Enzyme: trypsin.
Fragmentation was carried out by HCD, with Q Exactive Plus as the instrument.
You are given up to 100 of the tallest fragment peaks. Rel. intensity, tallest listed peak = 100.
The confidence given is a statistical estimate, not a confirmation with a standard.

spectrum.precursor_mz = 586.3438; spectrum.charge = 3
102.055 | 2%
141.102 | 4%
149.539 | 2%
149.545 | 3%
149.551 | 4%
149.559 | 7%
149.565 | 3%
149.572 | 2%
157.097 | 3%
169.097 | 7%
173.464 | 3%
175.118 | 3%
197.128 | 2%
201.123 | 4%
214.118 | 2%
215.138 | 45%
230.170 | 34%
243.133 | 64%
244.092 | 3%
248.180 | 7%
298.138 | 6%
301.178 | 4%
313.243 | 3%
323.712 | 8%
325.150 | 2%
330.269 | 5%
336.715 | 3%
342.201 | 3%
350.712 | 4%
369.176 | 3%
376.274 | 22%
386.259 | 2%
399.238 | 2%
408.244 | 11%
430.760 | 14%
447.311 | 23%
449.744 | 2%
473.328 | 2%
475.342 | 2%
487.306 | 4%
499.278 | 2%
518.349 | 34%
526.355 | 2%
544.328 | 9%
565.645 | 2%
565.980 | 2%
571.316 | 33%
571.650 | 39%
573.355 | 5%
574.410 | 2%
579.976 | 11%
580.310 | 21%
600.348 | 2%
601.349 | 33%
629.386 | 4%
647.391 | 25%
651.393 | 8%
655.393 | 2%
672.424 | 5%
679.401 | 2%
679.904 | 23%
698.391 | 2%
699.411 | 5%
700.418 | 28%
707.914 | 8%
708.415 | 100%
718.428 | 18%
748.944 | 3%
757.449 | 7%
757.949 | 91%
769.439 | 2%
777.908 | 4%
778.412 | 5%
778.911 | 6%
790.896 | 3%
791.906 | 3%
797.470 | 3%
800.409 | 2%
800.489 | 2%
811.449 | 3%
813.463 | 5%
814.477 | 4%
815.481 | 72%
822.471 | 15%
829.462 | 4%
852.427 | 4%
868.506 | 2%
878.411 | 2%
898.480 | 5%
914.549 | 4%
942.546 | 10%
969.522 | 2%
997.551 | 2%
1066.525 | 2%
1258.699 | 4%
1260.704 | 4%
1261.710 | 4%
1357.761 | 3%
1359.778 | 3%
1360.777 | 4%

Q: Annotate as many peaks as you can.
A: 102.055 = imm(E), 141.102 = internal PA-CO, 157.097 = internal VG, 169.097 = internal PA, 214.118 = internal VGG, 215.138 = a_2, 230.170 = whole tag, 243.133 = b_2, 244.092 = internal GGE, 298.138 = internal PAE, 342.201 = b_3, 350.712 = y_5-H2O++, 369.176 = internal PAEA, 376.274 = y_1, 399.238 = y_6-H2O++, 408.244 = y_6++, 447.311 = y_2, 487.306 = internal EK[TMT6plex], 518.349 = y_3, 526.355 = internal K[TMT6plex]PA, 544.328 = internal GEK[TMT6plex], 601.349 = internal GGEK[TMT6plex], 629.386 = y_4-H2O, 647.391 = y_4, 651.393 = y_8++, 655.393 = internal EK[TMT6plex]PA, 679.904 = y_9++, 699.411 = y_10-H2O++, 700.418 = y_5-H2O, 708.415 = y_10++, 718.428 = y_5, 748.944 = y_11-H2O++, 757.949 = y_11++, 797.470 = y_6-H2O, 813.463 = y_12-H2O++, 815.481 = y_6, 822.471 = y_12++, 914.549 = a_7, 942.546 = b_7

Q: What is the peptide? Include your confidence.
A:
  LEVGGEK[TMT6plex]PAEAAK[TMT6plex] [0.99]

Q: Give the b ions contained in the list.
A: b2, b3 and b7.